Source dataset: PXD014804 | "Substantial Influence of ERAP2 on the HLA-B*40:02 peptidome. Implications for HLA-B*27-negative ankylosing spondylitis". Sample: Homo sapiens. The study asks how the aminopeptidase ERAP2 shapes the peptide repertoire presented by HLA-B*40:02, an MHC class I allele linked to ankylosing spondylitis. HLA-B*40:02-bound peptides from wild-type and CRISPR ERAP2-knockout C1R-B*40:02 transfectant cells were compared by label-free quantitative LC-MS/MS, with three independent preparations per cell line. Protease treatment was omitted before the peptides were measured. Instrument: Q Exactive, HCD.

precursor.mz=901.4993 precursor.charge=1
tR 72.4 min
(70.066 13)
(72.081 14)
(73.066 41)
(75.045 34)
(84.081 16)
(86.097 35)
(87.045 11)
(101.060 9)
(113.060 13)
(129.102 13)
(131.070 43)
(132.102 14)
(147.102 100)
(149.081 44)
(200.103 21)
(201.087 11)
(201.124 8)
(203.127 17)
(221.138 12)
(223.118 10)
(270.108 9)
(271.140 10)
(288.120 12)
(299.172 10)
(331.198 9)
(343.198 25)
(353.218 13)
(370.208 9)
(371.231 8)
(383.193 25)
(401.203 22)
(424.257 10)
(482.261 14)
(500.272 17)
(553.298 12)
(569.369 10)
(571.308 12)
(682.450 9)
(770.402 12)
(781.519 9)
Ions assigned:
132.10	y1
331.20	y3
201.09	b2
288.12	b3
401.20	b4
500.27	b5
571.31	b6
770.40	b8
383.19	b4-H2O
482.26	b5-H2O
553.30	b6-H2O
271.14	int(AQA)
299.17	int(VAQ)
370.21	int(VAQA)
371.23	int(SIVA)
72.08	imm V
86.10	imm L/I
Peptide call: AESIVAQAL
Conf.: 99%
Next best: none found
Modifications: none
Species: Homo sapiens